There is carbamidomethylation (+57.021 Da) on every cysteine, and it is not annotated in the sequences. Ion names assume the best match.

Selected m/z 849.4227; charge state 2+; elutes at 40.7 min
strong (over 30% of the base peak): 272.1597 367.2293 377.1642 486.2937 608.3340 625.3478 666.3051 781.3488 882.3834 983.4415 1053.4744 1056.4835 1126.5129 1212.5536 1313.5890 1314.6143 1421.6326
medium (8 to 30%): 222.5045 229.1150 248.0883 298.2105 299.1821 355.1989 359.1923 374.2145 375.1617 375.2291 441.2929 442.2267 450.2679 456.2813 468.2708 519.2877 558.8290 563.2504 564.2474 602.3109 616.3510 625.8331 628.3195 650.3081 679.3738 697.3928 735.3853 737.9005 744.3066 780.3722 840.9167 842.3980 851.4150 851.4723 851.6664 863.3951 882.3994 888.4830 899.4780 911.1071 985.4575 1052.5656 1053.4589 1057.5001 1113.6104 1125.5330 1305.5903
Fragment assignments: 377.1642 -> y3 | 563.2504 -> y4 | 781.3488 -> y6 | 882.3994 -> y7 | 983.4415 -> y8 | 1125.5330 -> y10 | 1212.5536 -> y11 | 1313.5890 -> y12 | 272.1597 -> b3 | 486.2937 -> b5 | 367.2293 -> b4-H2O | 697.3928 -> b8-H2O | 899.4780 -> b10-H2O | 840.9167 -> precursor-NH3^2+
Top hit: GITITSAATTAFWN(deam)DK
Probability: 60%
Alternatives: none of these (40%)

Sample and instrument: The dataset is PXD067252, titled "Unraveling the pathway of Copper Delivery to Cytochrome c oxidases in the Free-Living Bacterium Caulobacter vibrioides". The sample analysed here came from Caulobacter vibrioides NA1000. Digestion of the proteins employed trypsin. These spectra were measured on timsTOF Pro.